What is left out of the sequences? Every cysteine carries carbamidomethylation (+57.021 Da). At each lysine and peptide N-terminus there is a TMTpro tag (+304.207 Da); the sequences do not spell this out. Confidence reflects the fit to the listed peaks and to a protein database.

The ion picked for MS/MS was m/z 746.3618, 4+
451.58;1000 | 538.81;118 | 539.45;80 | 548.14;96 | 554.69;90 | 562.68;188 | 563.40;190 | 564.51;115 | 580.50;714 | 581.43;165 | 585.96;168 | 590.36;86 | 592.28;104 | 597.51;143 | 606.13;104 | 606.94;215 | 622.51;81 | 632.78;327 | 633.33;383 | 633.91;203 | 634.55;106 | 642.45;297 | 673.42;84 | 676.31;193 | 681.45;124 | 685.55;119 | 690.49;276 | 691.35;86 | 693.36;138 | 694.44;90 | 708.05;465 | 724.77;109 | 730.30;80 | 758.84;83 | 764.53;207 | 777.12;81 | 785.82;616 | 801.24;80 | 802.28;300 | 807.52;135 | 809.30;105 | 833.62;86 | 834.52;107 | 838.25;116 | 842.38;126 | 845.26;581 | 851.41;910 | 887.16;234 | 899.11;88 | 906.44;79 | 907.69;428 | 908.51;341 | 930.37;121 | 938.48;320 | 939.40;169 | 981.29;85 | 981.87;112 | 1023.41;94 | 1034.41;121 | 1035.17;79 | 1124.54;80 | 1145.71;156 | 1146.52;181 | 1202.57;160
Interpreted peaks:
- y(1), 451.58
- y(2), 580.50
- y(2) iso1, 581.43
- y(3), 693.36
- y(4), 764.53
- b(11) 2+, 785.82
- y(11) 2+, 807.52
- b(4), 809.30
- b(13) 2+, 907.69
- y(14) 2+, 930.37
- b(5), 938.48
- b(5) iso1, 939.40
- b(14) 2+, 981.29
- y(15) 2+, 1023.41
- b(6), 1124.54
- b(17) 2+, 1145.71
Best match: DEMEEWSASEAMLFEEALEK
Match confidence: strong, 90%
Modified residues: only the fixed ones | Elemental formula: C118[13C]14H202N24[15N]4O45S2 | Monoisotopic mass: 2981.4171 Da | Error: +0.3 ppm | Matched intensity: 35% | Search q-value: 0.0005 | From protein: Metastasis-associated protein MTA2 (Mta2, Q9R190) | Residues: 263-282 | Species: Mus musculus | Order not fixed by the main ion series: D1-E4, S7-S9, E10-A11, M12-L13

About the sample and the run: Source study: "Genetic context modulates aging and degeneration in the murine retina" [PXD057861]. Source species: Mus musculus. Sample details: material: retina; mixed conditions: nine mouse strains at 4, 12 and 18 months, both sexes, plus pooled carrier channel. Proteins were subjected to digestion with trypsin. Run on Orbitrap Eclipse, fragmented with CID. Expect fragment mass errors of up to 0.5 m/z.